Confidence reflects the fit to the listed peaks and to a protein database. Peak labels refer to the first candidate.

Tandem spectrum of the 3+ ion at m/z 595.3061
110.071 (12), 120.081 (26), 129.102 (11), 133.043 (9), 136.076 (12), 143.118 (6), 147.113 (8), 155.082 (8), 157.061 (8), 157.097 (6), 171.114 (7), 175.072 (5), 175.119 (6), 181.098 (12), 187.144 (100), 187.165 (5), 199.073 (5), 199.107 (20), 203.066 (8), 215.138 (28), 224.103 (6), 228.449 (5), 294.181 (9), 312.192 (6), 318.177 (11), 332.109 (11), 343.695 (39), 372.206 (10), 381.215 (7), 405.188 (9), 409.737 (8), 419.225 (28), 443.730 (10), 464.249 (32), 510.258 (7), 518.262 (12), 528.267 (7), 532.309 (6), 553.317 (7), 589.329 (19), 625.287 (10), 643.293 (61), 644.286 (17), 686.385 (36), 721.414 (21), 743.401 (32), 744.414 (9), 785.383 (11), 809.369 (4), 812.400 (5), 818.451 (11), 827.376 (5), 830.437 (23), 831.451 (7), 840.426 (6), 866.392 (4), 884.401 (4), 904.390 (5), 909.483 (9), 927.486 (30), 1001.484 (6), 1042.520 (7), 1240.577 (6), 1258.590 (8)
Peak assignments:
y1-H2O	129.102
int GI-CO	143.118
y1	147.113
int GP	155.082
int GI	171.114
int PT-H2O	181.098
a2	187.144
int PT	199.107
b2	215.138
b3-H2O	294.181
b3	312.192
y3	318.177
int SED	332.109
y7++	343.695
y8++	372.206
y4	419.225
y10++	464.249
int PTLSE	528.267
y5	532.309
y6	589.329
int PTLSED	643.293
y7	686.385
y8	743.401
y9	830.437
y10-H2O	909.483
y10	927.486
y11	1042.520
y13-H2O	1240.577
y13	1258.590
Match: TLPTLSEDPSGPGITGNK - 0.99
Chemical formula: C76H126N20O29 | Calculated monoisotopic mass: 1782.9000 Da | Intensity explained: 66% | Bonds covered: 13 of 17 | Protein match: Transient receptor potential cation channel subfamily V member 2 (Trpv2, Q9WUD2) | Precursor neutral mass: 1782.896 Da

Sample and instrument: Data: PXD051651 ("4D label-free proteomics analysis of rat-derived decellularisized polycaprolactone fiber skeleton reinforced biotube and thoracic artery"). The sample is from Rattus norvegicus. Sample conditions: material: decellularized polycaprolactone fiber reinforced biotube. Proteins were digested with trypsin. These are HCD spectra acquired on Orbitrap Fusion.